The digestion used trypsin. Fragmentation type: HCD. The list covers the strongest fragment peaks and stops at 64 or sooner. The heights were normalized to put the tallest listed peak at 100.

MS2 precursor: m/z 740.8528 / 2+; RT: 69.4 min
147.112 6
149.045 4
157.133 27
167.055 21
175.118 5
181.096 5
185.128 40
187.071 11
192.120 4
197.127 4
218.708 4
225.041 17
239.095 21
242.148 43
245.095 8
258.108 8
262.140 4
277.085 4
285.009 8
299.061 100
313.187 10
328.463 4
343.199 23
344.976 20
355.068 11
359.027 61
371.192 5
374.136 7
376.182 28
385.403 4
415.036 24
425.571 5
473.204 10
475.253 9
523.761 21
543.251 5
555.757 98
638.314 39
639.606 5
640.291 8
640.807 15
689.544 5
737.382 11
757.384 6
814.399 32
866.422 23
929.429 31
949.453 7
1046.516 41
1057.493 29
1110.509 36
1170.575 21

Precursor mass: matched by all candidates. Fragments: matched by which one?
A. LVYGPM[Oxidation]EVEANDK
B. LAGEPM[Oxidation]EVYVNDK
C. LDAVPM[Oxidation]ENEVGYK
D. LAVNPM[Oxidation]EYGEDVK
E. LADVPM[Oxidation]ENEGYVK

Best fit: B

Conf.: 0.99
Interpreted peaks:
y1	147.112
y2	262.140
y3	376.182
y4	475.253
y5	638.314
y6	737.382
y7	866.422
y9	1110.509
y9^2	555.757
b2	185.128
b3	242.148
b4	371.192
y9-CH4SO	1046.516
y9-CH4SO^2	523.761
y11-NH3^2	640.291
a2	157.133
a4	343.199
int(AGE)	258.108
int(EPM[Oxidation])	374.136
int(PM[Oxidation]EV)	473.204